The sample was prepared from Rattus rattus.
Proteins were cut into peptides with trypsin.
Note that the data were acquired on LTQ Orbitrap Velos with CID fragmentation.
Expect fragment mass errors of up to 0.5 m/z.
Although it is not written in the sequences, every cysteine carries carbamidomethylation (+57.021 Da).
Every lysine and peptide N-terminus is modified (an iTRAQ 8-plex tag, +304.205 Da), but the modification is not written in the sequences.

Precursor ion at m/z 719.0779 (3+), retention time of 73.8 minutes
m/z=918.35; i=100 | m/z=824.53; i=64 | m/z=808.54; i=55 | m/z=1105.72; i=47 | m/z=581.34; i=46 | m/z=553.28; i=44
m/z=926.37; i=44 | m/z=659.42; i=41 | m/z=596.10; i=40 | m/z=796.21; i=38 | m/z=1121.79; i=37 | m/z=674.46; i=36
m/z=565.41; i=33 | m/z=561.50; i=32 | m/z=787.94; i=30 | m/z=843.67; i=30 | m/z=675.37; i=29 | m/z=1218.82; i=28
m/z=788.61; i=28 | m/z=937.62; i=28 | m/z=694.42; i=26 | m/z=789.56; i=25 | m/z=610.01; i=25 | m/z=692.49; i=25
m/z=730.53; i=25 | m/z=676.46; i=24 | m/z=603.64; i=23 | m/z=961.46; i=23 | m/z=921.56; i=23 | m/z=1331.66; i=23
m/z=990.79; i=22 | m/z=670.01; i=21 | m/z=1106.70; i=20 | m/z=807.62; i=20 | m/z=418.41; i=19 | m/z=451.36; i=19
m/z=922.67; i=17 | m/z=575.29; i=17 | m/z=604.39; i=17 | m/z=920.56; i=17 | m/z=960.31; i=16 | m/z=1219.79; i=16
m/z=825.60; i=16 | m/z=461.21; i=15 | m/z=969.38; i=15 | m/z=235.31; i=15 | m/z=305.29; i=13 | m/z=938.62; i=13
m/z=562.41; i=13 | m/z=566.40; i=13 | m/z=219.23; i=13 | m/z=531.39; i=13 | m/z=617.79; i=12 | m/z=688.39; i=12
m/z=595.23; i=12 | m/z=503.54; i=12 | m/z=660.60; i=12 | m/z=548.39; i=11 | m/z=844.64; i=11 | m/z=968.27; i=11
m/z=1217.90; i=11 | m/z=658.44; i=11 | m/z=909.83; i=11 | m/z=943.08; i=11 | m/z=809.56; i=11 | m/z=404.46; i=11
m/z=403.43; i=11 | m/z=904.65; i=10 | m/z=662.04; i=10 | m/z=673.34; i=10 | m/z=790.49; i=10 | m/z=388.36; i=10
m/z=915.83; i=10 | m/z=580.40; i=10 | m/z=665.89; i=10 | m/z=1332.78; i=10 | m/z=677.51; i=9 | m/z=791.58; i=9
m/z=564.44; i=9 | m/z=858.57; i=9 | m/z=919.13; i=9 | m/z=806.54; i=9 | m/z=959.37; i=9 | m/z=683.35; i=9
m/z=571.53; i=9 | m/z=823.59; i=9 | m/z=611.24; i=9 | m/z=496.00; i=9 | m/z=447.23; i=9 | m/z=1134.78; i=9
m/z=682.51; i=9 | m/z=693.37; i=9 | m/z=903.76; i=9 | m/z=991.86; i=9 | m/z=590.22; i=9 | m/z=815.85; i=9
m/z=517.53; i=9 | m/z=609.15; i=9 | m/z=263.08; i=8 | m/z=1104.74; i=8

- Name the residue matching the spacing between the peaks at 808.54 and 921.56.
  Observed 113.02, residue mass 113.08, matched to leucine or isoleucine (L/I).

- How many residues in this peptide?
  Residues: 13.

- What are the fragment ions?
  808.54 (y4), 659.42 (b3), 796.21 (b11 2+), 1121.79 (b7), 674.46 (b9 2+), 565.41 (y2), 561.50 (b7 2+), 843.67 (b5), 694.42 (y3), 730.53 (b4), 921.56 (y5), 418.41 (b1), 922.67 (y5 isotope), 575.29 (y7 2+), 566.40 (y2 isotope), 531.39 (b2), 660.60 (b3 isotope), 548.39 (y2-NH3), 844.64 (b5 isotope), 809.56 (y4 isotope)

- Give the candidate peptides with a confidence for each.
  LLQALM(+31.99)DILNEKN
Match confidence: 0.90

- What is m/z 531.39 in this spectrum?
  At m/z 531.39 the ion is b2, which denotes the first 2 residues (LL), charge 1+.

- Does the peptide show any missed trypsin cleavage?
  The number of missed sites is 1: after K12.

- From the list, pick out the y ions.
  y2, y3, y4, y5 and y7.

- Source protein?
  Neuroendocrine convertase 1 (Pcsk1, P28840, Rattus norvegicus), residues 740 to 752.